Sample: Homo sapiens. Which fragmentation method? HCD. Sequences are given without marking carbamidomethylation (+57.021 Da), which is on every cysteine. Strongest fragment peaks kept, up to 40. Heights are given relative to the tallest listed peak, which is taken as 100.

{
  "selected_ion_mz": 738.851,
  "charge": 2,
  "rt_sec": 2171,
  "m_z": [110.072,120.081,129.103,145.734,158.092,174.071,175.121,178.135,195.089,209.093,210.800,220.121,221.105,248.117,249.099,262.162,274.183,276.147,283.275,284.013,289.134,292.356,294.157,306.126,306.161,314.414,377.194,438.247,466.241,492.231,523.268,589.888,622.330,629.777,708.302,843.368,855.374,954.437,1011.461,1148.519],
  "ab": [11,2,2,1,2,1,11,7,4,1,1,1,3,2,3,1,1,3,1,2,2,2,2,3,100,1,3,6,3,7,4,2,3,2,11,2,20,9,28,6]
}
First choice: LSQHGVFSEADMR
Confidence in the match: very high
Formula: C62H97N19O21S
Monoisotopic mass: 1475.6827 Da
Taxon: Homo sapiens
Measured neutral mass: 1475.687 Da
Order not shown by the fragments: L1-Q3, S8-E9, A10-D11
Annotated peaks:
110.072: imm(H)
120.081: imm(F)
158.092: y1-NH3
175.121: y1
195.089: int(HG)
289.134: y2-NH3
294.157: int(HGV)
306.161: y2
438.247: a4
466.241: b4
492.231: y4
523.268: b5
622.330: b6
629.777: y11-H2O++
708.302: y6
855.374: y7
954.437: y8
1011.461: y9
1148.519: y10